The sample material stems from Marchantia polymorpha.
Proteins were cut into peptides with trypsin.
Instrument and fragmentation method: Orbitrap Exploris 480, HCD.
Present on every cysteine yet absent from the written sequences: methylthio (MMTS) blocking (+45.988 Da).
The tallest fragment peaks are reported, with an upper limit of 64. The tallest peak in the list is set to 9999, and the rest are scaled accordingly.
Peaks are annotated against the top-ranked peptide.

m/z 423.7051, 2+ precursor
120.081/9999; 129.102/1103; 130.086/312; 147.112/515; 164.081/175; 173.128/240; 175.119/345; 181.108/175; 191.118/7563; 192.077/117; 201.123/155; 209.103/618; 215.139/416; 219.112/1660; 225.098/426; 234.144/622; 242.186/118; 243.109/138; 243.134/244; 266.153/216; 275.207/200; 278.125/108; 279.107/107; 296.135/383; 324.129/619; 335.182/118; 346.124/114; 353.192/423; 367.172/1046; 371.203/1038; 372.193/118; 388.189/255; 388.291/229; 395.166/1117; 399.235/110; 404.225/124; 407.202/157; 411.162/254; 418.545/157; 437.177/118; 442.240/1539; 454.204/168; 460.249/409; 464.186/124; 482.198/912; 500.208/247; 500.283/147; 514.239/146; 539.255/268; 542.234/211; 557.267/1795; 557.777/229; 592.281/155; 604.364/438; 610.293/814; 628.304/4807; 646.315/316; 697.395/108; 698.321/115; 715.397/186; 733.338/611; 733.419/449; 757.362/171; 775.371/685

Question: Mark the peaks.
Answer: 147.112 (y1 +K) | 234.144 (y2 +S) | 371.203 (y3 +H) | 442.240 (y4 +A) | 557.267 (y5 +D) | 628.304 (y6 +A) | 775.371 (y7 +F) | 388.189 (y7 2+) | 219.112 (b2 +AF) | 129.102 (y1-H2O) | 130.086 (y1-NH3) | 353.192 (y3-H2O) | 539.255 (y5-H2O) | 610.293 (y6-H2O) | 757.362 (y7-H2O) | 191.118 (a2) | 181.108 (int(AH-CO)) | 209.103 (int(AH)) | 225.098 (int(HS)) | 278.125 (int(AHS-H2O)) | 296.135 (int(AHS)) | 324.129 (int(DAH)) | 395.166 (int(ADAH)) | 411.162 (int(DAHS)) | 120.081 (imm. F)

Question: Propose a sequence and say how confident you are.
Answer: AFADAHSK
P(correct): 90%

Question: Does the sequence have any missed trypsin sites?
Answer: No missed sites.

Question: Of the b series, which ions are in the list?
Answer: b2.

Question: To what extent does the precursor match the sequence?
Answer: The calculated m/z is 423.7089, so the error is -8.9 ppm.

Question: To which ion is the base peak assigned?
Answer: m/z: 120.081 | Ion: imm. F | Description: the immonium ion of phenylalanine